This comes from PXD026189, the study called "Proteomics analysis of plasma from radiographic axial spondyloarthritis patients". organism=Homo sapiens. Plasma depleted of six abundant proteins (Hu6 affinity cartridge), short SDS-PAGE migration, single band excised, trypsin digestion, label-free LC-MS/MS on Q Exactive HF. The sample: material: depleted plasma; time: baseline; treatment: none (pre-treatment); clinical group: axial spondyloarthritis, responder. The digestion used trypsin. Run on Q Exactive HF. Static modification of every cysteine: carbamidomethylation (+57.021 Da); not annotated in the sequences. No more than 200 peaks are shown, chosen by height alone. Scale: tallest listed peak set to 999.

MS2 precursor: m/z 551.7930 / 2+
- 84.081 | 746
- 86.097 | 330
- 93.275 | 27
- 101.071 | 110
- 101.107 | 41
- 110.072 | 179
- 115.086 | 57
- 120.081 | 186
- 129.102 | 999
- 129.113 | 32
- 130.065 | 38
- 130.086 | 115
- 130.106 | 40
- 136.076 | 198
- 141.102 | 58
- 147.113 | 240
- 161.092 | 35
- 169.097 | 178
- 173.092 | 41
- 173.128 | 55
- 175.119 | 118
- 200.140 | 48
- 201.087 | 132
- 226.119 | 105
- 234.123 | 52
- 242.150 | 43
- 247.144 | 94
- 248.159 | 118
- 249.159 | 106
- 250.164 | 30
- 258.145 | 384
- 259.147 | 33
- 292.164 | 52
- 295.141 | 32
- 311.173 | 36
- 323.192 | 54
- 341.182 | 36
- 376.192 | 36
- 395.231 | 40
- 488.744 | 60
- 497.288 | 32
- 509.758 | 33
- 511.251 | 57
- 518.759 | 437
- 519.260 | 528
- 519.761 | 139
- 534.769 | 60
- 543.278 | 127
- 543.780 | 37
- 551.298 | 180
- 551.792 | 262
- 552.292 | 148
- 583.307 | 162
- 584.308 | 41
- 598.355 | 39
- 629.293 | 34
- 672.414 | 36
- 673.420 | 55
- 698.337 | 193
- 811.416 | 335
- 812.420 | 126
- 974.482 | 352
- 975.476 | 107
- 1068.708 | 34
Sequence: KYLDSTFTK [high, 99%]
Modifications: none
Molecular formula: C51H79N11O16
Precursor mass error: +0.7 ppm
Bond coverage: 7 of 8
Protein match: Coagulation factor V (F5, P12259)
Protein's organism: Homo sapiens
Observed mass: 1101.571 Da
Annotated peaks:
y1-H2O	129.10
immonium K-NH3	84.08
y8	974.48
y7	811.42
immonium L/I	86.10
precursor++	551.79
y1	147.11
immonium Y	136.08
y6	698.34
immonium F	120.08
y5	583.31
precursor++ M+1	552.29
precursor-NH3++	543.28
y7 M+1	812.42
y2	248.16
y1-NH3	130.09
b2	292.16
y5 M+1	584.31
a1	101.11
y3	395.23
precursor-NH3++ M+1	543.78